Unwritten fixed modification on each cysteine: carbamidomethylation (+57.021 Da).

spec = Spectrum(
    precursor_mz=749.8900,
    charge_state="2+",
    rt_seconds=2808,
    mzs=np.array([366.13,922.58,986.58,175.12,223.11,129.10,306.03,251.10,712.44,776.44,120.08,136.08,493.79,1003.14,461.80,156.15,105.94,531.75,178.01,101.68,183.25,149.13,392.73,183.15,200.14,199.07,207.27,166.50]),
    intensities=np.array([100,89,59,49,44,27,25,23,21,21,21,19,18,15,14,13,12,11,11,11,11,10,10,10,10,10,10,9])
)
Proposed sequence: SYDFPIGM[+15.9949]GIVKR (prob. 0.90)
Formula: C68H107N17O19S
Monoisotopic mass: 1497.7650 Da
Precursor mass error: +0.3 ppm
Matched intensity: 68%
Bonds covered: 5 of 12
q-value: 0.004
From protein: Solute carrier family 23 member 1 (SLC23A1, Q9UHI7)
Protein's organism: Homo sapiens
Residues the ladder does not order: S1-Y2, P5-I6, G7-K12
Explained peaks: 120.08 imm F, 136.08 imm Y, 175.12 y(1), 223.11 a(2), 251.10 b(2), 366.13 b(3), 493.79 y(9) 2+, 712.44 y(7)-CH4SO, 776.44 y(7), 922.58 y(9)-CH4SO, 986.58 y(9)

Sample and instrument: Source species: Homo sapiens. Sample conditions: run type: fraction series; material: kidney cortex biopsy, pooled; fraction: gel slice 10. Protease for the digest: trypsin. Which instrument? Q Exactive HF.